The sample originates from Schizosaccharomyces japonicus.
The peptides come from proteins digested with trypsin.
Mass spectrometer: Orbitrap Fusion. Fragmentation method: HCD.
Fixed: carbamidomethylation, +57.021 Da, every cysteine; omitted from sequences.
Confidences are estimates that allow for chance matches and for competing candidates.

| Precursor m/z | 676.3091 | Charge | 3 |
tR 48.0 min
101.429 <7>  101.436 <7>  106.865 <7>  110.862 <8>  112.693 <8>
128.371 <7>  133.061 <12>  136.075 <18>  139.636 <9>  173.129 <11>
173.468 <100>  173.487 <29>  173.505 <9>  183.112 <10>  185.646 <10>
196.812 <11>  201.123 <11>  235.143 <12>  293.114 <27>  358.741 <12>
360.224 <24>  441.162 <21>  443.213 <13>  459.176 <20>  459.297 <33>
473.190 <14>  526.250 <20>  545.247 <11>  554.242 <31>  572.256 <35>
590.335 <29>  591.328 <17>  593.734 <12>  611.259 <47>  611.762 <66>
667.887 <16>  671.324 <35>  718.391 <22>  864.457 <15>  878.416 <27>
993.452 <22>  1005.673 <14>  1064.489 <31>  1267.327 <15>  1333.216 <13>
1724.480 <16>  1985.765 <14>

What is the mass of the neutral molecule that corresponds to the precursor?
By the relation M = (m/z − 1.00728) × 3, M is 2025.905 Da.

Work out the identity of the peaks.
m/z 671.324: b6
m/z 572.256: b5
m/z 459.297: y4
m/z 1064.489: y9
m/z 554.242: b5-18
m/z 590.335: y5
m/z 878.416: y7
m/z 360.224: y3
m/z 993.452: y8
m/z 718.391: y6
m/z 441.162: b4-18
m/z 459.176: b4
m/z 136.075: imm(Y)
m/z 443.213: int VDDI
m/z 201.123: a2

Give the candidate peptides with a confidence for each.
EVDDIVYEADCQMVNVK, probability 0.99

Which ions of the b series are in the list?
b4, b5 and b6.

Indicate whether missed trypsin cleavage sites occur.
Missed cleavages: none.

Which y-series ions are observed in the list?
y3, y4, y5, y6, y7, y8 and y9.

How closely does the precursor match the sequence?
The theoretical m/z is 676.3081, which gives an error of +1.5 ppm.